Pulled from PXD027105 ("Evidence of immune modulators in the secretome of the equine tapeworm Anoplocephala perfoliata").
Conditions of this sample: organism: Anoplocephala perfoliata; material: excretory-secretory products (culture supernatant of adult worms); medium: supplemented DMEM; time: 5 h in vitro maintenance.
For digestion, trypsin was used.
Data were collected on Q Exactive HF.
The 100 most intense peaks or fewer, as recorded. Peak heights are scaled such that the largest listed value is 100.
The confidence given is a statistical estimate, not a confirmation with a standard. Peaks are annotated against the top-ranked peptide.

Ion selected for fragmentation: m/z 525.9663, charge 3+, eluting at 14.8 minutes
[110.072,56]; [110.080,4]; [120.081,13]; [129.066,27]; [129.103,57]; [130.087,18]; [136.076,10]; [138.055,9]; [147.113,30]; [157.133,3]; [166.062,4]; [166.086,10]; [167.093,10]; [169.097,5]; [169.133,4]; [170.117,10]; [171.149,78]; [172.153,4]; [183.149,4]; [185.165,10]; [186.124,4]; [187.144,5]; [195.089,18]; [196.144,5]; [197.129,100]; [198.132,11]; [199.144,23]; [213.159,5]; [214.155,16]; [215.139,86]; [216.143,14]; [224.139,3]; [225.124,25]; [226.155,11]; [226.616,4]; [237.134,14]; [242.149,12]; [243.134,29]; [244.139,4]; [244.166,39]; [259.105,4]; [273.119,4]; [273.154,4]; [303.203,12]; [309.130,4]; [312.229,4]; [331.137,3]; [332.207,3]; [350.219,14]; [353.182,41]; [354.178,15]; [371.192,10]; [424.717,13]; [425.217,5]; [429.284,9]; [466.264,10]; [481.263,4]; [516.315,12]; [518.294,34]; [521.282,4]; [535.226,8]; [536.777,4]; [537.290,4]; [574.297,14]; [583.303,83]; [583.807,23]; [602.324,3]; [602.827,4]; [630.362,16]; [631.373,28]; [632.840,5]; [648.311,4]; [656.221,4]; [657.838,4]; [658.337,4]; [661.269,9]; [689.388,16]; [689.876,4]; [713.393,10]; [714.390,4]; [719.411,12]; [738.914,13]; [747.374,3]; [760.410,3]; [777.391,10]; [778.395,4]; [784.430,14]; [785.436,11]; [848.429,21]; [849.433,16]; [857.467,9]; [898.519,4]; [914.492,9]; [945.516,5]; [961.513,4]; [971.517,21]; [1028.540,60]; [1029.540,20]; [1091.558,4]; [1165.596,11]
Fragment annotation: y1 +K at 147.113; y3 +GV at 303.203; y5 +SQ at 518.294; y6 +I at 631.373; y8 +PE at 857.467; y9 +G at 914.492; y10 +G at 971.517; y11 +G at 1028.540; y12 +H at 1165.596; y12²⁺ at 583.303; y13²⁺ +V at 632.840; y15²⁺ +VL at 738.914; b2 +VV at 199.144; b3 +L at 312.229; b10 at 945.516; y1-H2O at 129.103; y1-NH3 at 130.087; y12-H2O²⁺ at 574.297; a2 at 171.149; internal SQG at 273.119; internal HGGG at 309.130; internal LVH at 350.219; imm. H at 110.072; a2 M+1 at 172.153; y12²⁺ M+1 at 583.807; y11 M+1 at 1029.540
Matches:
1) VVLVHGGGPEISQGVK (confidence 99%)
Precursor error: -0.6 ppm; Explained intensity: 42%; Bonds covered: 12 of 15; Measured neutral mass: 1574.877 Da; Order not fixed by the main ion series: P9-E10, S12-Q13, G14-V15